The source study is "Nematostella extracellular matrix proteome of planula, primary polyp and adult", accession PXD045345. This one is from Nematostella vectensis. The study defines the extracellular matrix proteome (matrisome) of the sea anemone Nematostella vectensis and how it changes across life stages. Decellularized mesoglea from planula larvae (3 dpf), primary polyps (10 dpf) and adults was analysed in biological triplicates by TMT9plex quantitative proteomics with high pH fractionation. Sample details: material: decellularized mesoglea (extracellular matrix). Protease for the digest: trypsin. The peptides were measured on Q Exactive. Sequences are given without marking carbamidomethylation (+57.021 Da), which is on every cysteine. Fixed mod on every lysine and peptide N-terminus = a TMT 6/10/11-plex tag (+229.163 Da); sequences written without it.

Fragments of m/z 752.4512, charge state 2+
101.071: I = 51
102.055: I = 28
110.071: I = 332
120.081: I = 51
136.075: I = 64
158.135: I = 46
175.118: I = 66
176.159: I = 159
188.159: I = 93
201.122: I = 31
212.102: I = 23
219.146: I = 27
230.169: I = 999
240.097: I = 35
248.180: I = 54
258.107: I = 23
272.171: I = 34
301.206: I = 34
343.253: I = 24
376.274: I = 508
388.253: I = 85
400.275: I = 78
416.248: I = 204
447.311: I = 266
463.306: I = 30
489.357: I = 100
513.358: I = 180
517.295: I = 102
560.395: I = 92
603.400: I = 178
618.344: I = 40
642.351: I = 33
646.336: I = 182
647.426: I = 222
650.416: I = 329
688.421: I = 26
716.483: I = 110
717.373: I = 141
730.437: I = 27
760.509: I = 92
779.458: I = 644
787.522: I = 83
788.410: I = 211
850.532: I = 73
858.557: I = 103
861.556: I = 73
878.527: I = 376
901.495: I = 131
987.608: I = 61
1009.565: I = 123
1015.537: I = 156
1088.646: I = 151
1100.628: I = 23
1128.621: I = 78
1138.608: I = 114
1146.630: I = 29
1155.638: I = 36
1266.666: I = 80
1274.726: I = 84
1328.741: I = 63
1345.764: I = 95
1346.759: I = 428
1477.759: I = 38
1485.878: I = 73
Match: WTEAALNIK - 99%
Formula: C64[13C]8H116N14[15N]2O18 | Precursor mass error: +1.1 ppm | Intensity explained: 43% | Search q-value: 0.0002 | Measured neutral mass: 1502.888 Da | Order not shown by the fragments: none
Annotated peaks:
101.071: I = 51 "none"
102.055: I = 28 "Imm-E"
110.071: I = 332 "none"
120.081: I = 51 "none"
136.075: I = 64 "none"
158.135: I = 46 "none"
175.118: I = 66 "none"
176.159: I = 159 "none"
188.159: I = 93 "none"
201.122: I = 31 "none"
212.102: I = 23 "none"
219.146: I = 27 "none"
230.169: I = 999 "cleaved tag"
240.097: I = 35 "none"
248.180: I = 54 "none"
258.107: I = 23 "none"
272.171: I = 34 "none"
301.206: I = 34 "none"
343.253: I = 24 "none"
376.274: I = 508 "y1"
388.253: I = 85 "a1"
400.275: I = 78 "none"
416.248: I = 204 "b1"
447.311: I = 266 "none"
463.306: I = 30 "none"
489.357: I = 100 "y2"
513.358: I = 180 "none"
517.295: I = 102 "b2"
560.395: I = 92 "none"
603.400: I = 178 "y3"
618.344: I = 40 "a3"
642.351: I = 33 "none"
646.336: I = 182 "b3"
647.426: I = 222 "none"
650.416: I = 329 "none"
688.421: I = 26 "none"
716.483: I = 110 "y4"
717.373: I = 141 "b4"
730.437: I = 27 "none"
760.509: I = 92 "none"
779.458: I = 644 "none"
787.522: I = 83 "y5"
788.410: I = 211 "b5"
850.532: I = 73 "none"
858.557: I = 103 "y6"
861.556: I = 73 "none"
878.527: I = 376 "none"
901.495: I = 131 "b6"
987.608: I = 61 "y7"
1009.565: I = 123 "none"
1015.537: I = 156 "b7"
1088.646: I = 151 "y8"
1100.628: I = 23 "a8"
1128.621: I = 78 "b8"
1138.608: I = 114 "none"
1146.630: I = 29 "none"
1155.638: I = 36 "none"
1266.666: I = 80 "none"
1274.726: I = 84 "none"
1328.741: I = 63 "none"
1345.764: I = 95 "none"
1346.759: I = 428 "none"
1477.759: I = 38 "none"
1485.878: I = 73 "none"